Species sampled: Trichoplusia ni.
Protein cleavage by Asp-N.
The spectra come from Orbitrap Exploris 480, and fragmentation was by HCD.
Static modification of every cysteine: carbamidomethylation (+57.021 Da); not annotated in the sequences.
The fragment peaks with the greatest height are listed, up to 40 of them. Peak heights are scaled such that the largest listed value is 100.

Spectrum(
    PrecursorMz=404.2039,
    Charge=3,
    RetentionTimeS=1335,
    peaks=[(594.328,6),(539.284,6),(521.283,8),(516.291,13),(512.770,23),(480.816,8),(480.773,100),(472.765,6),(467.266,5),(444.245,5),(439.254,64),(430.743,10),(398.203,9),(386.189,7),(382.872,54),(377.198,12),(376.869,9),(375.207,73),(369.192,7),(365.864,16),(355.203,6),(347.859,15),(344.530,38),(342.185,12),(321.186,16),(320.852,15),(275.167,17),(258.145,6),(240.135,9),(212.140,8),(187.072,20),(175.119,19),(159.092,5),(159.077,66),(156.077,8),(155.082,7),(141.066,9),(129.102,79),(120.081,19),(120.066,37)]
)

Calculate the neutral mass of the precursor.
The m/z less the proton mass (1.00728), all multiplied by 3, is 1209.590 Da.

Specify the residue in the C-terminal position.
Arginine, i.e. R.

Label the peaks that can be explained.
120.081 = F immonium; 159.077 = a(2); 175.119 = y(1); 187.072 = b(2); 275.167 = y(4)(2+); 342.185 = y(8)(3+); 365.864 = y(9)(3+); 375.207 = y(6)(2+); 382.872 = p-64(3+); 398.203 = p-18(3+); 430.743 = y(7)-17(2+); 439.254 = y(7)(2+); 480.773 = y(8)-64(2+); 512.770 = y(8)(2+); 539.284 = y(9)-18(2+)

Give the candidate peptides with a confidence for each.
DAM(ox)KAEFARR - confident, 99%